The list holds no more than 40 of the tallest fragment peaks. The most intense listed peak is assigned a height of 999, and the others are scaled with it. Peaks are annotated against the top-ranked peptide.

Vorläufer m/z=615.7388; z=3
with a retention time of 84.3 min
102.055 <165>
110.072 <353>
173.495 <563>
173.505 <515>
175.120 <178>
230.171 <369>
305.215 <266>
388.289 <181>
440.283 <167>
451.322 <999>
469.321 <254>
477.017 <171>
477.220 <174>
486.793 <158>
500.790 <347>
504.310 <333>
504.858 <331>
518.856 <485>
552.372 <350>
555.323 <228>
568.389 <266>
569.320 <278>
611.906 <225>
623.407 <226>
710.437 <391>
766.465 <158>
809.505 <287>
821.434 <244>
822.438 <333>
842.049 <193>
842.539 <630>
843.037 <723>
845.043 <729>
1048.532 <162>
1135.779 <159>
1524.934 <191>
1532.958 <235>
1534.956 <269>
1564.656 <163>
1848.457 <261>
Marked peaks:
- y1+, 451.322
- y2+, 552.372
- y3+, 623.407
- y4+, 710.437
- y5+, 809.505
- b3++, 469.321
- b4++, 518.856
- b5+, 1135.779
- b5++, 568.389
- b6++, 611.906
- cleaved tag, 305.215
Best hit: [+304.2071]-K[+304.2071]ISVVSATK[+304.2071] (99%)
Elemental formula: C65[13C]21H152N14[15N]6O22
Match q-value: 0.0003
Source protein: Apoptotic chromatin condensation inducer in the nucleus (Acin1, Q9JIX8)
Position in protein: 823-831
Residues whose order the peaks leave open: K1-S3

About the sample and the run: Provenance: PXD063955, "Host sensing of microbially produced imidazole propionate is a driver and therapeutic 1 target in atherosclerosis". In terms of species, the sample is from Mus musculus. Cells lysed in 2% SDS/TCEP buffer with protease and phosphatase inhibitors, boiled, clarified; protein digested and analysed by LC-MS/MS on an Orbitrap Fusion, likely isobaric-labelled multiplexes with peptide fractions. The protein sample was treated with trypsin for digestion. The measurements used Orbitrap Fusion as the mass spectrometer and HCD for fragmentation.